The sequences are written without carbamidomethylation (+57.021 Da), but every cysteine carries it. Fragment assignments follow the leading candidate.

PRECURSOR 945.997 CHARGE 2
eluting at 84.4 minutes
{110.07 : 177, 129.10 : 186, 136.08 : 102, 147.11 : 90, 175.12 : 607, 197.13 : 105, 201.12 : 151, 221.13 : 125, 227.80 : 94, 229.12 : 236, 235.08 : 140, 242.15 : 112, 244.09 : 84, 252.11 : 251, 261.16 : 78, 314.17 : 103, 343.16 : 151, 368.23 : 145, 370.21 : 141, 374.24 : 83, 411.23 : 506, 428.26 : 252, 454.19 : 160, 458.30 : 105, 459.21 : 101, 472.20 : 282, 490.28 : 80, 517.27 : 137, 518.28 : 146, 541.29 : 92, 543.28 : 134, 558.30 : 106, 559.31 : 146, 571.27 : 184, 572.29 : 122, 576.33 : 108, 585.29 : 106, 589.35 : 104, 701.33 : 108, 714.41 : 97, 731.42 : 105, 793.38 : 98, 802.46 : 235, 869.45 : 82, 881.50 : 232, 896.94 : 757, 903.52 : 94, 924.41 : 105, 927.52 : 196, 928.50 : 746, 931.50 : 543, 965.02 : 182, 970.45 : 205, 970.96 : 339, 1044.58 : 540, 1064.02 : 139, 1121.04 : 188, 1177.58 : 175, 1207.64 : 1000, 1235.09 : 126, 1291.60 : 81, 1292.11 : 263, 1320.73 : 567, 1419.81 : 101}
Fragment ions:
ion	m/z
y1	175.12
y7	731.42
y8	802.46
y9	931.50
y10	1044.58
y11	1207.64
y12	1320.73
y13	1419.81
b2	229.12
b6	571.27
b5-H2O	454.19
a2	201.12
a6	543.28
int AGD	244.09
int IEA	314.17
int AGDV	343.16
immonium Y	136.08
Sequence: VEAGDVIYIEANSGAVKR (0.99)
Cleavages seen: 9 of 17
Protein: RuvB-like 1 (Ruvbl1, P60122)
Organism: Mus musculus
Observed mass: 1889.979 Da
Residues whose order the peaks leave open: V1-E2, A3-D5, N12-K17

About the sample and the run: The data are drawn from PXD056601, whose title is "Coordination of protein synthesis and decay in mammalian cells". The sample derives from Mus musculus. Protease for the digest: trypsin. Peptides were fragmented with HCD and the spectra were recorded on Orbitrap Exploris 480.